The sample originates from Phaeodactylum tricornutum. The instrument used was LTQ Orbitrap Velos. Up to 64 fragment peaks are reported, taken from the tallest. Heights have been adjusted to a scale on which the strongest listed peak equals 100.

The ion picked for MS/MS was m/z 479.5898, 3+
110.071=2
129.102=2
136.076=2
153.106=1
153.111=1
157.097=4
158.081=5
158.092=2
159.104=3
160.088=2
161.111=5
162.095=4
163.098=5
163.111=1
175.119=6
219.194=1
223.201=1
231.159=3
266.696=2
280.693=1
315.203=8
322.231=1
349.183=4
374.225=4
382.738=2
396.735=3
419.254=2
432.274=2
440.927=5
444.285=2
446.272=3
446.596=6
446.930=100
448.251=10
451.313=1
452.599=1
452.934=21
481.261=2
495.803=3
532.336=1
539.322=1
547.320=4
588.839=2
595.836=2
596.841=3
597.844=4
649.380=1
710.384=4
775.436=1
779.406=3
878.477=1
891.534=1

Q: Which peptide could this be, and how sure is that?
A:
#1 (+304.21)-RVS(+79.97)YVVSSR | 0.99

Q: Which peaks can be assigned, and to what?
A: {"136.076": "Imm-Y", "158.092": "y1-NH3", "175.119": "y1", "231.159": "b1^2", "280.693": "b2^2", "315.203": "b3-H3PO4^2", "349.183": "y3", "396.735": "b4-H3PO4^2", "446.272": "b5-H3PO4^2", "446.930": "p-H3PO4^3", "448.251": "y4", "495.803": "b6-H3PO4^2", "539.322": "b7-H3PO4^2", "547.320": "y5", "710.384": "y6", "779.406": "y7-H3PO4", "878.477": "y8-H3PO4", "891.534": "b5-H3PO4"}

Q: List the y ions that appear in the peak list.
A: y1, y3, y4, y5 and y6.

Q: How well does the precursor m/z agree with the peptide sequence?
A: The error is -1.1 ppm relative to the theoretical m/z of 479.5903.

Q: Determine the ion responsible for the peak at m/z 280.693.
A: The ion at m/z 280.693 is b2^2, corresponding to the first 2 residues (RV), charge 2+.